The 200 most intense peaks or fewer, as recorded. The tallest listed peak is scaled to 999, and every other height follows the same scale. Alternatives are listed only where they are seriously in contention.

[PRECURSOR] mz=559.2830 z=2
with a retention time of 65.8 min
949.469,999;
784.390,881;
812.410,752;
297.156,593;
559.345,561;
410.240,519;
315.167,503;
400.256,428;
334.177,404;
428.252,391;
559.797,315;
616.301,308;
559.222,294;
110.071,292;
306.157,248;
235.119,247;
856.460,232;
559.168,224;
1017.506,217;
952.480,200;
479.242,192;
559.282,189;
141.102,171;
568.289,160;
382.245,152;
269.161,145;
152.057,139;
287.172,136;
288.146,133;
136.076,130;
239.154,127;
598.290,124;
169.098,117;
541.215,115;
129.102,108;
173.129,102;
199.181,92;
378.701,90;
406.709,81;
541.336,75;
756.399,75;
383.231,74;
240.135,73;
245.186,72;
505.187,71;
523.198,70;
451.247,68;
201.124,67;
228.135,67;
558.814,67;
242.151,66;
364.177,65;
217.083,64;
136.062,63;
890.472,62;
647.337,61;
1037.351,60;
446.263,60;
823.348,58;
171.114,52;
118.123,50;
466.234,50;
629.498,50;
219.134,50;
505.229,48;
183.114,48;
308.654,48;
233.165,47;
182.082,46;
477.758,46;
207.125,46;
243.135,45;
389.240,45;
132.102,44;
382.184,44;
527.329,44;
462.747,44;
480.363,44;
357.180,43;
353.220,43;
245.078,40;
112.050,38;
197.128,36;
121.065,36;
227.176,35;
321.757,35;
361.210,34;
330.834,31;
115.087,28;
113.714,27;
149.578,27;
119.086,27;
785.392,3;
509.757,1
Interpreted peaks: 110.071 is H immonium, 141.102 is a2, 169.098 is b2, 207.125 is int(PH-CO), 235.119 is int(PH), 288.146 is b3-H2O, 306.157 is b3, 315.167 is b6-H2O 2+, 334.177 is y3, 406.709 is y7 2+, 479.242 is int(PHPF), 559.282 is p 2+, 568.289 is y5, 647.337 is b6, 756.399 is a7, 784.390 is b7, 785.392 is b7 13C, 812.410 is y7, 949.469 is y8, 952.480 is b9
Best match: APHPFPHPAF 99%
Modified residues: none
Molecular formula: C56H72N14O11
Calculated monoisotopic mass: 1116.5505 Da
Precursor mass error: +0.8 ppm
Bonds covered: 6 of 9
Protein's organism: Homo sapiens
Neutral mass: 1116.551 Da

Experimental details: Taxonomy: Homo sapiens. No digest: the peptides were measured without adding a protease. The instrument was Orbitrap Ascend.